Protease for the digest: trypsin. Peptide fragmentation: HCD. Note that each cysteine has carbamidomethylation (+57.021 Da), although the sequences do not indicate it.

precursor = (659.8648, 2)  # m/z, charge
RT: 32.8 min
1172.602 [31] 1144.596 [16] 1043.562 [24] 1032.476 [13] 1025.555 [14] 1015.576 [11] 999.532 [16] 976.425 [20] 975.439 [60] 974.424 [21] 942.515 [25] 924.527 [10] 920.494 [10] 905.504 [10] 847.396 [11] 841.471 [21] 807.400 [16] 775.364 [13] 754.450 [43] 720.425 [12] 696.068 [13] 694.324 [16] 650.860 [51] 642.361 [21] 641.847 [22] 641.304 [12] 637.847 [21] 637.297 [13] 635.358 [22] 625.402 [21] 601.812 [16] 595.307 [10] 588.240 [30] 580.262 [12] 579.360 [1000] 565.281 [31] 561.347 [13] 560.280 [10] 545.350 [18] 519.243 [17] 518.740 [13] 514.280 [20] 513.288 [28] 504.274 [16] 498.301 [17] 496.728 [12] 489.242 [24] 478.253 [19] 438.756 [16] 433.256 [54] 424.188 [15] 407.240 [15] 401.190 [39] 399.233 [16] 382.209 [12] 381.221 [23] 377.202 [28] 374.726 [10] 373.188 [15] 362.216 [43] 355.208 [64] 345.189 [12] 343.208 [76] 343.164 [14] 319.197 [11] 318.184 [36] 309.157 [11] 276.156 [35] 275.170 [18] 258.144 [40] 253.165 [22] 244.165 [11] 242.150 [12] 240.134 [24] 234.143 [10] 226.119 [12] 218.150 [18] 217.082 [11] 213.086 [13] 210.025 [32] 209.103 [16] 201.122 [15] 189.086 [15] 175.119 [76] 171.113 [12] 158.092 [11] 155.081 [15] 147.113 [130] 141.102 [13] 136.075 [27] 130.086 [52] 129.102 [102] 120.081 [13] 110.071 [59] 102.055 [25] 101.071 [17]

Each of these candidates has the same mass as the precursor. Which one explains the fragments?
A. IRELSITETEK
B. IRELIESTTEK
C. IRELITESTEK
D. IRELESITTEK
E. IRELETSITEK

B; IRELIESTTEK. Matched b and y ion counts: 10 for A, 15 for B, 11 for C, 11 for D and 9 for E.

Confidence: very strong, 99%
Identified fragments: E immonium at 102.06, y1-H2O at 129.10, y1-NH3 at 130.09, y1 at 147.11, b2-NH3 at 253.17, y2-H2O at 258.14, y2 at 276.16, y3 at 377.20, b3-H2O at 381.22, b3-NH3 at 382.21, b3 at 399.23, y4 at 478.25, b9-H2O^2 at 513.29, y5 at 565.28, b5 at 625.40, p-H2O^2 at 650.86, y6 at 694.32, b6 at 754.45, y7 at 807.40, b7 at 841.47, y8 at 920.49, b8-H2O at 924.53, b8 at 942.52, a9 at 1015.58, b9-H2O at 1025.56, b9 at 1043.56, b10 at 1172.60